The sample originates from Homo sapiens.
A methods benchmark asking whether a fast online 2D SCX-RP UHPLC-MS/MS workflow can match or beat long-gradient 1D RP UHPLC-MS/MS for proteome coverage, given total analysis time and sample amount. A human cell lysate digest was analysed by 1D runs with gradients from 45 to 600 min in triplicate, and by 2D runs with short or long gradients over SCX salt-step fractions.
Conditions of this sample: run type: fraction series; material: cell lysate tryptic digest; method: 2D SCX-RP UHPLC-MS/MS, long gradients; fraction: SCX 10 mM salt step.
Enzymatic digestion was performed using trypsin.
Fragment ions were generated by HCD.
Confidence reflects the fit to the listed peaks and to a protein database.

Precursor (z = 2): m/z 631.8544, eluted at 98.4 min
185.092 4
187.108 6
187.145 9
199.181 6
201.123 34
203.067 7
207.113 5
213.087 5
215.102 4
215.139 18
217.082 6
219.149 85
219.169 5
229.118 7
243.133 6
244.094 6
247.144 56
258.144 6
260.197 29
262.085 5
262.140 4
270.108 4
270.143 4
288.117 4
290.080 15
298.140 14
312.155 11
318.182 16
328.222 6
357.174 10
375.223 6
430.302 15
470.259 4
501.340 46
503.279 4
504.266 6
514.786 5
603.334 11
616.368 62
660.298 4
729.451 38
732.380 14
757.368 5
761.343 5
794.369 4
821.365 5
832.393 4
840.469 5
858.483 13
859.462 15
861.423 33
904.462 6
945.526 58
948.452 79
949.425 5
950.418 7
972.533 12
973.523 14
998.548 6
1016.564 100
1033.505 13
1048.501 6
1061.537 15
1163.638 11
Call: VFASELN(deam)AGIIK 0.99
Modifications: deamidation on N7
Calculated mass: 1261.6918 Da
Explained intensity: 60%
Taxon: Homo sapiens
Precursor neutral mass: 1261.694 Da
Fragment assignments: y2 260.197, y4 430.302, y5 501.340, y6 616.368, y7 729.451, y9 945.526, y10 1016.564, y11 1163.638, b2 247.144, b3 318.182, y10-18 998.548, a2 219.149, internal-LN(deam)-28 201.123, internal-EL-28 215.139, internal-SE 217.082, internal-LN(deam) 229.118, internal-EL 243.133, internal-N(deam)AG 244.094, internal-ASE-18 270.108, internal-ASE 288.117, internal-LN(deam)AG 357.174